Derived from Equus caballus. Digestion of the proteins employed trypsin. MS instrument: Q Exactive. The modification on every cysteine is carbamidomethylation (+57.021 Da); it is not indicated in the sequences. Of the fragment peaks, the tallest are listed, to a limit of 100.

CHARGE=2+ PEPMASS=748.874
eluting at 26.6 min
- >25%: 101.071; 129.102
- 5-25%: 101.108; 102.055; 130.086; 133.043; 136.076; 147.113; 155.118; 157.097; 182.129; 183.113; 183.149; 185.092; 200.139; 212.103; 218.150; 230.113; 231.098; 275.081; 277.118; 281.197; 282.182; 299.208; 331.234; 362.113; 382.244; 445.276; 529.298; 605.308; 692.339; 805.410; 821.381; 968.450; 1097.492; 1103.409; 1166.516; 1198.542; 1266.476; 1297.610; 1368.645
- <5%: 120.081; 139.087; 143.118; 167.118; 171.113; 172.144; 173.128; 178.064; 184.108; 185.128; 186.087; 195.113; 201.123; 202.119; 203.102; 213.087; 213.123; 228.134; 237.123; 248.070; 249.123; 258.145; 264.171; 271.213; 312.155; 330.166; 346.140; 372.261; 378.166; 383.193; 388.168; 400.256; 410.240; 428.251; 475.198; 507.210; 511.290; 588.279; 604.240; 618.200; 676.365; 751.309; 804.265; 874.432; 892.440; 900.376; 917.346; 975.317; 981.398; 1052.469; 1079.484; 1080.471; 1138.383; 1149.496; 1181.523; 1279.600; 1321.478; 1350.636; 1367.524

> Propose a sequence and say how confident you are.
1) KAVTEFESCNLAK, probability 99%

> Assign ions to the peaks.
| m/z | ion |
|---|---|
| 147.113 | y1 +K |
| 218.150 | y2 +A |
| 331.234 | y3 +L |
| 445.276 | y4 +N |
| 605.308 | y5 +C |
| 692.339 | y6 +S |
| 821.381 | y7 +E |
| 968.450 | y8 +F |
| 1097.492 | y9 +E |
| 1198.542 | y10 +T |
| 1297.610 | y11 +V |
| 1368.645 | y12 +A |
| 200.139 | b2 +KA |
| 299.208 | b3 +V |
| 400.256 | b4 +T |
| 529.298 | b5 +E |
| 676.365 | b6 +F |
| 805.410 | b7 +E |
| 892.440 | b8 +S |
| 1052.469 | b9 +C |
| 1166.516 | b10 +N |
| 1279.600 | b11 +L |
| 1350.636 | b12 +A |
| 129.102 | y1-H2O |
| 130.086 | y1-NH3 |
| 201.123 | y2-NH3 |
| 428.251 | y4-NH3 |
| 588.279 | y5-NH3 |
| 1079.484 | y9-H2O |
| 1080.471 | y9-NH3 |
| 1181.523 | y10-NH3 |
| 182.129 | b2-H2O |
| 183.113 | b2-NH3 |
| 281.197 | b3-H2O |
| 282.182 | b3-NH3 |
| 382.244 | b4-H2O |
| 511.290 | b5-H2O |
| 874.432 | b8-H2O |
| 1149.496 | b10-NH3 |
| 101.108 | a1 |
| 172.144 | a2 |
| 271.213 | a3 |
| 372.261 | a4 |
| 143.118 | int(AV-CO) |
| 171.113 | int(AV) |
| 185.128 | int(LA) |
| 203.102 | int(TE-CO) |
| 213.087 | int(TE-H2O) |
| 228.134 | int(NL) |
| 231.098 | int(TE) |
| 248.070 | int(SC) |
| 249.123 | int(EF-CO) |
| 275.081 | int(CN) |
| 277.118 | int(EF) |
| 312.155 | int(VTE-H2O) |
| 330.166 | int(VTE) |
| 362.113 | int(SCN) |
| 378.166 | int(TEF) |
| 475.198 | int(SCNL) |
| 507.210 | int(TEFE) |
| 102.055 | imm. E |
| 120.081 | imm. F |
| 133.043 | imm. C(cam) |

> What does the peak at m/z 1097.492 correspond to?
Ion y9 is the peak at m/z 1097.492: the last 9 residues (EFESCNLAK), charge 1+.

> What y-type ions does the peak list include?
y1, y2, y3, y4, y5, y6, y7, y8, y9, y10, y11 and y12.